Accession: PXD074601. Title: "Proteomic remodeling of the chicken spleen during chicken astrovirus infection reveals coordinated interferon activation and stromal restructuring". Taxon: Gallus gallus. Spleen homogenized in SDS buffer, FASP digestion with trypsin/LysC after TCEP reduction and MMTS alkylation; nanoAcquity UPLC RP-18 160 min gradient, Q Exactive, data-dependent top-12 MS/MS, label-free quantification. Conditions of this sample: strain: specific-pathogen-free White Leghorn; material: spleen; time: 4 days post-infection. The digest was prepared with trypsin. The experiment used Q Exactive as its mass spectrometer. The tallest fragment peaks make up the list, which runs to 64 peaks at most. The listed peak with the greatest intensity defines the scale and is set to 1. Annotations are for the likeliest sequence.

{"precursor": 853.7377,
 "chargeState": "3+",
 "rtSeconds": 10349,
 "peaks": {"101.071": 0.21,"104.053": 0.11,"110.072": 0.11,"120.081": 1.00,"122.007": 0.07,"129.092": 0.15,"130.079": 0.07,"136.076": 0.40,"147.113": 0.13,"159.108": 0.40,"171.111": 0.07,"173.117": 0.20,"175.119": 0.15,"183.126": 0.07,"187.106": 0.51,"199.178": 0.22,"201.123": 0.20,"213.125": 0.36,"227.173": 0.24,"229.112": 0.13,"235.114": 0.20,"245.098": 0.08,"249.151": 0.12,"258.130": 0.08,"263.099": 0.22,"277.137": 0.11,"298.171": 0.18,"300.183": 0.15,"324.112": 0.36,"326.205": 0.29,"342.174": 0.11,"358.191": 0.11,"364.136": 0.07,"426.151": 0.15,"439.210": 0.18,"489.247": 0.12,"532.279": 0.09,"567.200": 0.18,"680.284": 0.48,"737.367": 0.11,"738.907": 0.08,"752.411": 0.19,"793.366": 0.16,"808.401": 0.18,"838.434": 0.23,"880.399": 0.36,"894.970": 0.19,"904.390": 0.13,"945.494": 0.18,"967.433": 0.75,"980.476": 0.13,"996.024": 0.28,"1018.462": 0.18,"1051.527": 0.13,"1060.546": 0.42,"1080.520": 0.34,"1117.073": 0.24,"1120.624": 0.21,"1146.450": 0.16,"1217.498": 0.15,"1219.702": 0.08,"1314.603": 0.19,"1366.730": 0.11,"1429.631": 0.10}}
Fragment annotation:
| m/z | ion |
|---|---|
| 120.08 | imm. F |
| 967.43 | y8 |
| 187.11 | b2 |
| 680.28 | y5 |
| 324.11 | y2 |
| 880.40 | y7 |
| 1080.52 | y9 |
| 101.07 | imm. Q |
| 1314.60 | y11 |
| 567.20 | y4 |
| 793.37 | y6 |
| 175.12 | y1 |
| 904.39 | b9 |
| 1429.63 | y12 |
Best match: SVLSSDAEDLLDSFLSSILQDC(mmts)R
Chance of being right: 99%
Competing matches: none in contention
PTMs: methylthio (MMTS) blocking on C22; Molecular formula: C107H175N27O41S2; Theoretical neutral mass: 2558.1880 Da; Precursor mass error: +1.3 ppm; Explained intensity: 37%; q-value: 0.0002; Source protein: MMS19 nucleotide excision repair protein (MMS19, A0A8V0ZLK5); Protein positions: 327-349; Observed mass: 2558.191 Da